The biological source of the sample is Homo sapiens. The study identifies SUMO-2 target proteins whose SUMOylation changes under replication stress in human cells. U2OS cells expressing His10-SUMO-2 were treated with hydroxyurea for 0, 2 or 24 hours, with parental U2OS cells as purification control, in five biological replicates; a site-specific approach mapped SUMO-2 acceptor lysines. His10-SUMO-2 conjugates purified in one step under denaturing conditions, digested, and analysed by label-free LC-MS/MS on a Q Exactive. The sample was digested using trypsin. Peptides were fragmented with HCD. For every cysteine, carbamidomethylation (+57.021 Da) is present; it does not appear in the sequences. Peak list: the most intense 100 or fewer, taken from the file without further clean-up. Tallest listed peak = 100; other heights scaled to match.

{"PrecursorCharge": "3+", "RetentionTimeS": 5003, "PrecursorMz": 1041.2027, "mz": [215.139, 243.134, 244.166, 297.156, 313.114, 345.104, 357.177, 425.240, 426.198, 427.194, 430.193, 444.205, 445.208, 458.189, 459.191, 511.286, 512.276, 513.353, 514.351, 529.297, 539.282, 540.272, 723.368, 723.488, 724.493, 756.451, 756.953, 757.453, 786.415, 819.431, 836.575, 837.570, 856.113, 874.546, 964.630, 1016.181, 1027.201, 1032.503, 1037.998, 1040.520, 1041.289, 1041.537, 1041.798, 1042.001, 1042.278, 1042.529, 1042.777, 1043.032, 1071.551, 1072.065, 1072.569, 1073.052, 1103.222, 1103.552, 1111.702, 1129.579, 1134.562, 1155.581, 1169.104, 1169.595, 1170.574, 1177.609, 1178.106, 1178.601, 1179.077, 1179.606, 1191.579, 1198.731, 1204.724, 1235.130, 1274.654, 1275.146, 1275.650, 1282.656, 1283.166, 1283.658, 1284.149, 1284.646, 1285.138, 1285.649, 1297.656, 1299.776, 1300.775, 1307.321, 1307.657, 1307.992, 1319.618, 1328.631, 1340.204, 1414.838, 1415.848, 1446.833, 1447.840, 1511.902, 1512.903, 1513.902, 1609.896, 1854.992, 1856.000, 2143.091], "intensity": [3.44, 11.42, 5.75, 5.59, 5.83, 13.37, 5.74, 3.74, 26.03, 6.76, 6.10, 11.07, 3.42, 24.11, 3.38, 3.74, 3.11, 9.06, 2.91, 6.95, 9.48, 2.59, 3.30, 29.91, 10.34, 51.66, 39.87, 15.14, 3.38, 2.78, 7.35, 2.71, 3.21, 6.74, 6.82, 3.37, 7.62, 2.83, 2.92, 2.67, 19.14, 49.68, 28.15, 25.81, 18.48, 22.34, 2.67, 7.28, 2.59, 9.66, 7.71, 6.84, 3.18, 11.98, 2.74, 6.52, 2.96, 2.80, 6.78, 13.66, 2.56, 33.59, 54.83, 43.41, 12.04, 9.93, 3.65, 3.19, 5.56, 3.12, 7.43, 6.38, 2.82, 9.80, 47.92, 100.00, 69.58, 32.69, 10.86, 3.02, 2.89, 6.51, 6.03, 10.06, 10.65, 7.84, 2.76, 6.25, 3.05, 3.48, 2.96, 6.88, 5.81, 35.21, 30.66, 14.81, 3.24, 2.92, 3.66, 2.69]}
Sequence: IENSIPNPN[Deamidated]GTESGTYFTSFQLPLPRIK
Confidence: firm
Could also be: -
Elemental formula: C141H217N35O45
Error: +3.0 ppm
Intensity explained: 48%
Bond coverage: 16 of 27
Source protein: Zinc finger protein Rlf (RLF, Q13129)
Protein positions: 1697-1724
Neutral mass: 3120.586 Da
Order not shown by the fragments: I1-E2, P6-N7, P8-N9, G10-E12, S13-T15, P23-L24, P25-K28
Annotated peaks: 1283.66 is y23++ iso1 | 1284.15 is y23++ iso2 | 1178.11 is y21++ iso1 | 1283.17 is y23++ | 1178.60 is y21++ iso2 | 1177.61 is y21++ | 1284.65 is y23++ iso3 | 723.49 is y6+ | 426.20 is b4-H2O+ | 1169.60 is y21-NH3++ iso1 | 243.13 is b2+ | 444.21 is b4+ | 724.49 is y6+ iso1 | 539.28 is b5-H2O+ | 513.35 is y4+ | 1274.65 is y23-NH3++ | 836.58 is y7+ | 1446.83 is y12+ | 964.63 is y8+ | 1169.10 is y21-NH3++ | 1299.78 is y11+ | 1275.15 is y23-NH3++ iso1 | 1300.78 is y11+ iso1 | 1447.84 is y12+ iso1 | 357.18 is b3+ | 1856.00 is y16+ iso1 | 215.14 is a2+ | 445.21 is b4+ iso1 | 1609.90 is y13+ | 1198.73 is y10+ | 1854.99 is y16+ | 514.35 is y4+ iso1 | 1275.65 is y23-NH3++ iso2 | 1111.70 is y9+ | 540.27 is b5-NH3+ | 1071.55 is y19++